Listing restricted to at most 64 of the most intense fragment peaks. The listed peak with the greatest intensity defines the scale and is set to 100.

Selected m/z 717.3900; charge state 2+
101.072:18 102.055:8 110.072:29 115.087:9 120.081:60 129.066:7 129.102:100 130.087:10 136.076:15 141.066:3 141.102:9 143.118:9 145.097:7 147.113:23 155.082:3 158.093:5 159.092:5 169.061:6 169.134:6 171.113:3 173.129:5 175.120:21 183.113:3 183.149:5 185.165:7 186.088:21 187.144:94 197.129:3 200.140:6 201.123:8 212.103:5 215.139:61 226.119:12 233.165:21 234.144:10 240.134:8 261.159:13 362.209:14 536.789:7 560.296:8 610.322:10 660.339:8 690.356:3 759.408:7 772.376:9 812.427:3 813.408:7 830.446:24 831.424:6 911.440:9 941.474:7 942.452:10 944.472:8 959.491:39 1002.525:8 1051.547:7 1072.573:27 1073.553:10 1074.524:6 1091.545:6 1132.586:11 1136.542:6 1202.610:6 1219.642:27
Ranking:
#1 TLFLEAVRENNK, 99%
Modified residues: none
Formula: C63H104N18O20
Monoisotopic mass: 1432.7674 Da
Precursor mass error: -1.4 ppm
Share of listed intensity explained: 62%
Protein's organism: Homo sapiens
Neutral mass: 1432.765 Da
Stretches of unproven order: T1-L2, R8-N10
Marked peaks:
147.11 → y1
261.16 → y2
660.34 → y5
759.41 → y6
830.45 → y7
959.49 → y8
1072.57 → y9
536.79 → y9^2
1219.64 → y10
610.32 → y10^2
215.14 → b2
362.21 → b3
129.10 → y1-H2O
130.09 → y1-NH3
812.43 → y7-H2O
813.41 → y7-NH3
941.47 → y8-H2O
942.45 → y8-NH3
1202.61 → y10-NH3
197.13 → b2-H2O
187.14 → a2
143.12 → internal-AV-CO
171.11 → internal-AV
102.06 → imm. E
120.08 → imm. F

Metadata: Origin (species): Homo sapiens. PBMCs cultured untreated; cytoplasmic protein fraction isolated, digested and analysed by LC-MS/MS on a Q Exactive high-resolution mass spectrometer. Sample conditions: material: peripheral blood mononuclear cells; treatment: untreated control; extract: cytoplasmic proteins; method: LC-MS/MS, Q Exactive. Proteolytic enzyme: trypsin. Peptides were fragmented with HCD.